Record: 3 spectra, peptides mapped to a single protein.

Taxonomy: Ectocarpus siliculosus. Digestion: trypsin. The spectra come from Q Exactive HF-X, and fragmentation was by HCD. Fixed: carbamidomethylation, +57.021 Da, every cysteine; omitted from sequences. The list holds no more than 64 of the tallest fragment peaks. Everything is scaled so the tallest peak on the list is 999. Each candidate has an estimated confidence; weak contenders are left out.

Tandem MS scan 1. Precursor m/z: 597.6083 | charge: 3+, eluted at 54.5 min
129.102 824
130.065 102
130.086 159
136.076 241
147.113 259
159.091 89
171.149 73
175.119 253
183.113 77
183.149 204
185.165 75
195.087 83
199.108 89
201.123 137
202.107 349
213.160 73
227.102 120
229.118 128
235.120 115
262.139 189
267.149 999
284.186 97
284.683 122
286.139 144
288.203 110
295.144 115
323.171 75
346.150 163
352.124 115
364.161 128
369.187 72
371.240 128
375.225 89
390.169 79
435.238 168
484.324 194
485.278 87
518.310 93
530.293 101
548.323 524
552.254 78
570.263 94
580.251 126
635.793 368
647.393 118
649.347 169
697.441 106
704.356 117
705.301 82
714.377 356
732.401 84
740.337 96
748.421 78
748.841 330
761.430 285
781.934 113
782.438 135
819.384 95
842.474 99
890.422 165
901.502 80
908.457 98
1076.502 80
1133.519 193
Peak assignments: 147.113 (y1 +K); 262.139 (y2 +D); 375.225 (y3 +L); 704.356 (y6 +NTN); 819.384 (y7 +D); 890.422 (y8 +A); 1076.502 (y9 +W); 1133.519 (y10 +G); 635.793 (y11^2+ +H); 748.841 (y13^2+ +PE); 295.144 (b2 +FF); 129.102 (y1-H2O); 130.086 (y1-NH3); 267.149 (a2); 346.150 (int(PEH-H2O)); 364.161 (int(PEH)); 159.091 (imm(W))
Likeliest peptide: FFPEHGWADNTNLDK
Confidence in the match: high, 99%
Apparently also in the isolation window: LDGM[Oxidation]NVLM[Oxidation]IR/2 at m/z 597.30, with 175.119 (y1); 229.118 (b2); 286.139 (b3); 288.203 (y2); 435.238 (y3); 548.323 (y4); 647.393 (y5); 761.430 (y6)

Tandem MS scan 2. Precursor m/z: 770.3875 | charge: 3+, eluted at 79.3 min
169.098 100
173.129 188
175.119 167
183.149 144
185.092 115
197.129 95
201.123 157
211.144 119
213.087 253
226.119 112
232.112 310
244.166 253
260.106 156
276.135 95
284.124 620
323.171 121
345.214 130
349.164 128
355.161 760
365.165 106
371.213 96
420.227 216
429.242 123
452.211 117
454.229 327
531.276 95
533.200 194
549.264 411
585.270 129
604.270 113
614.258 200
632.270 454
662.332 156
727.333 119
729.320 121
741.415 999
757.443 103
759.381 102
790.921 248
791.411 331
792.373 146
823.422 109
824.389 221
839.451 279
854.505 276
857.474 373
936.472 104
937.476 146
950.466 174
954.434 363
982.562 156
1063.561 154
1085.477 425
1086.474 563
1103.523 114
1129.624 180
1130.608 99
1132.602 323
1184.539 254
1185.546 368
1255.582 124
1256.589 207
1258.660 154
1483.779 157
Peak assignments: 244.166 (y2 +PK); 345.214 (y3 +T); 531.276 (y5 +AD); 741.415 (y7 +PL); 371.213 (y7^2+); 854.505 (y8 +L); 982.562 (y9 +Q); 1129.624 (y10 +F); 1258.660 (y11 +E); 1483.779 (y13 +PQ); 790.921 (y14^2+ +P); 839.451 (y15^2+ +P); 260.106 (b2 +CV); 533.200 (b5 +GTD); 632.270 (b6 +V); 729.320 (b7 +P); 937.476 (y17-H2O^2+); 614.258 (b6-H2O); 232.112 (a2); 323.171 (int(PPQ)); 355.161 (int(PQE)); 420.227 (int(PPPQ)); 452.211 (int(PPQE)); 549.264 (int(PPPQE))
Likeliest peptide: CVGTDVPPPQEFQLPLADTPK
Confidence in the match: high, 99%

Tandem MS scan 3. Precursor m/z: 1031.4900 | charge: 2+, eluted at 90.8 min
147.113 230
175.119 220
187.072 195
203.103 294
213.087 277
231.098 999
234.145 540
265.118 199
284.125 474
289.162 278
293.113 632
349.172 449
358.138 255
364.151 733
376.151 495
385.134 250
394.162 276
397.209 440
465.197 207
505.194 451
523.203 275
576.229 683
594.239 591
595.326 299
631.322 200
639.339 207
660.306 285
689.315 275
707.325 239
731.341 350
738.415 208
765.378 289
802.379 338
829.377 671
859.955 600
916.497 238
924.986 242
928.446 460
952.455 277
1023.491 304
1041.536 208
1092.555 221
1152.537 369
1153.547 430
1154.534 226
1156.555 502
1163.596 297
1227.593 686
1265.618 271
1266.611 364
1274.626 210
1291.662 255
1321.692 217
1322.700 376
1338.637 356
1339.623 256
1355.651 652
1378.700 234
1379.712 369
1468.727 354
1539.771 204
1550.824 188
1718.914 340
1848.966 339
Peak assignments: 147.113 (y1 +K); 234.145 (y2 +S); 349.172 (y3 +D); 829.377 (y7); 928.446 (y8 +V); 1041.536 (y9 +I); 1156.555 (y10 +D); 1227.593 (y11 +A); 1355.651 (y12 +Q); 1468.727 (y13 +I); 1539.771 (y14 +A); 231.098 (b2 +ET); 394.162 (b3 +Y); 523.203 (b4 +E); 594.239 (b5 +A); 707.325 (b6 +I); 765.378 (y7-CH4SO); 1092.555 (y10-CH4SO); 1163.596 (y11-CH4SO); 1291.662 (y12-CH4SO); 1338.637 (y12-NH3); 213.087 (b2-H2O); 376.151 (b3-H2O); 505.194 (b4-H2O); 576.229 (b5-H2O); 689.315 (b6-H2O); 203.103 (a2); 265.118 (int(TY)); 293.113 (int(YE)); 364.151 (int(YEA)); 465.197 (int(TYEA))
Likeliest peptide: ETYEAIQADIVSM[Oxidation]FVDSK
Confidence in the match: high, 99%
Apparently also in the isolation window: EGESIQAALDAASPGTTILIEAGTYHEAFK/3 at m/z 1030.85, with 187.072 (b2); 631.322 (y5); 952.455 (y8); 1023.491 (y9); 1152.537 (y10); 1265.618 (y11); 1378.700 (y12)

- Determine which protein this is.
  Catalase is an enzyme, present in all aerobic cells, that decomposes hydrogen peroxide to molecular (CAT, D8LN39).

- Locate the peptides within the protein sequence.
  ETYEAIQADIVSMFVDSK (122-139), FFPEHGWADNTNLDK (180-194), CVGTDVPPPQEFQLPLADTPK (473-493).

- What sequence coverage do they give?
  The covered part amounts to 54 of 630 residues (9%).